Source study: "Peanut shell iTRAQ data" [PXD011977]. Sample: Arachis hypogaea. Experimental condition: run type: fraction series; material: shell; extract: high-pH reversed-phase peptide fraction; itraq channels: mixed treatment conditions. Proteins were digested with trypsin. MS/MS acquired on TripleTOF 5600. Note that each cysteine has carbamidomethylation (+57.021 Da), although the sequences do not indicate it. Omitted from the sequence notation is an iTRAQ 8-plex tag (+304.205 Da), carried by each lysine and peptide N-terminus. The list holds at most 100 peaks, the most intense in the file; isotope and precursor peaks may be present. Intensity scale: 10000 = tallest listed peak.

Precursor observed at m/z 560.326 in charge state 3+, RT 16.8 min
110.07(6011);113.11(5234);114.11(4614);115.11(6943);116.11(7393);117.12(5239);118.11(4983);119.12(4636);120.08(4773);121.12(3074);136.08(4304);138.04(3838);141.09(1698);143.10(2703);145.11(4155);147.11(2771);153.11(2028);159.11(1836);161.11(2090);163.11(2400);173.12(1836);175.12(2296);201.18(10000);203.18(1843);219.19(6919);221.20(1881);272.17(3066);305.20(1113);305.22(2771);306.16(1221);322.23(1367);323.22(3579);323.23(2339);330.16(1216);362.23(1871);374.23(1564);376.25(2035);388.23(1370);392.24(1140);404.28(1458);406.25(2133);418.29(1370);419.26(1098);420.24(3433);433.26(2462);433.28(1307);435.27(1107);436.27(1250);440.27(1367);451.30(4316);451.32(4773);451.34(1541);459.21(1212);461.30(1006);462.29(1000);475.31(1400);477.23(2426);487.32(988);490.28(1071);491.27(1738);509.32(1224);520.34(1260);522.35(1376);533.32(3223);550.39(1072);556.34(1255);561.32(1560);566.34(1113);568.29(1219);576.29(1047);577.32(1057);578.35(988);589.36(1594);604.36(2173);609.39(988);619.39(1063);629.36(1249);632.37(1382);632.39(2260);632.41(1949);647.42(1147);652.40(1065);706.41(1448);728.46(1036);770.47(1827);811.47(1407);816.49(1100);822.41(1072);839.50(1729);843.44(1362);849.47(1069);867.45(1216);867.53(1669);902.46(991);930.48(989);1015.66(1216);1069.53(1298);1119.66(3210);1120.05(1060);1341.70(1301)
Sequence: DLVHVMASAK (confidence 90%)
Share of listed intensity explained: 31%
Cleavages seen: 7 of 9
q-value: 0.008
Protein's organism: Arachis hypogaea
Residues whose order the peaks leave open: H4-V5, M6-A7
Explained peaks: 110.07: Imm-H, 113.11: reporter ion, 114.11: reporter ion, 115.11: reporter ion, 116.11: reporter ion, 117.12: reporter ion, 118.11: reporter ion, 119.12: reporter ion, 121.12: reporter ion, 305.20: y3^2+, 392.24: a1, 420.24: b1, 451.32: y1, 491.27: b6-18^2+, 522.35: y2, 533.32: b2, 609.39: y3, 632.39: b3, 811.47: y5